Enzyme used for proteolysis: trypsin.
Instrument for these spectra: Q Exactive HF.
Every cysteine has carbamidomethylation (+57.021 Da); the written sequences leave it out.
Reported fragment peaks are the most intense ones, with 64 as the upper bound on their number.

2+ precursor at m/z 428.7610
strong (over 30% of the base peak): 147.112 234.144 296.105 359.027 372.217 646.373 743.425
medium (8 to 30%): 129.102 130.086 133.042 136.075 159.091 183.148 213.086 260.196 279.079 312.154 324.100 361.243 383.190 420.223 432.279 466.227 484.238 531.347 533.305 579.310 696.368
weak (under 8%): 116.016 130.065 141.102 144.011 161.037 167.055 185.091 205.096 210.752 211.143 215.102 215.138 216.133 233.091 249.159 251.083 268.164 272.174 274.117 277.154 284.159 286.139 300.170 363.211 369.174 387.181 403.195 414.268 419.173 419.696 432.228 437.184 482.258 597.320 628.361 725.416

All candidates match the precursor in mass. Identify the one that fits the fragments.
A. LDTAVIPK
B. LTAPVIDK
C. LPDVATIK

Answer C: LPDVATIK. b and y ions matched in the spectrum: 3 for A, 4 for B and 10 for C.

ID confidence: high, 99%
Labelled peaks: 372.22 y7(2+), 646.37 y6, 743.43 y7, 147.11 y1, 531.35 y5, 129.10 y1-H2O, 130.09 y1-NH3, 213.09 PD internal, 432.28 y4, 312.15 PDV internal, 484.24 PDVAT internal, 361.24 y3, 579.31 b6-H2O, 260.20 y2, 183.15 a2, 383.19 PDVA internal, 185.09 PD-CO internal, 211.14 b2, 363.21 y7-H2O(2+), 725.42 y7-H2O, 215.10 DV internal, 597.32 b6, 628.36 y6-H2O, 215.14 TI internal, 286.14 DVA internal, 414.27 y4-H2O